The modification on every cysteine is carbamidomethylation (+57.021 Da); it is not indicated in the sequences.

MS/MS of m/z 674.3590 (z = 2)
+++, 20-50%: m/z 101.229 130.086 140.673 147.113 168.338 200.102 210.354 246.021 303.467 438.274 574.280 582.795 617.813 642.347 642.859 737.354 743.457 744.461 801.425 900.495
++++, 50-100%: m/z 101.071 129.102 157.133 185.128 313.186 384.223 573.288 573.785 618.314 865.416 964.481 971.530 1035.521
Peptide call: IAQAVQEM[Oxidation]WKK - confident, 99%
Modifications: oxidation on M8 | Calculated monoisotopic mass: 1346.7017 Da | Mass error: +1.3 ppm | Matched intensity: 76% | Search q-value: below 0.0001 | From protein: Oligopeptide ABC transporter (Binding lipoprotein) (BATR1942_03350, A0ABM5LUU7) | Organism: Bacillus atrophaeus | Observed mass: 1346.703 Da
Fragment ions: 101.071 (imm Q) | 129.102 (y1-H2O) | 130.086 (y1-NH3) | 147.113 (y1) | 157.133 (a2) | 185.128 (b2) | 200.102 (int AQ) | 313.186 (b3) | 384.223 (b4) | 573.288 (y9-H2O++) | 573.785 (y9-NH3++) | 617.813 (y10++) | 618.314 (y10++ 13C) | 737.354 (y5) | 801.425 (y6-CH4SO) | 865.416 (y6) | 900.495 (y7-CH4SO) | 964.481 (y7) | 971.530 (y8-CH4SO) | 1035.521 (y8)

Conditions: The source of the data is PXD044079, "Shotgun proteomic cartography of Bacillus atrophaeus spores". In terms of species, the sample is from Bacillus atrophaeus ATCC 9372. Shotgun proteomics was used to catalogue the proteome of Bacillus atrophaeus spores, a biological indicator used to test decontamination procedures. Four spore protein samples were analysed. Experimental condition: strain: ATCC 9372; material: spores; extract: SDS-PAGE single band, trypsin digest. Peptides were produced with trypsin as the protease. The measurements were made on Q Exactive HF.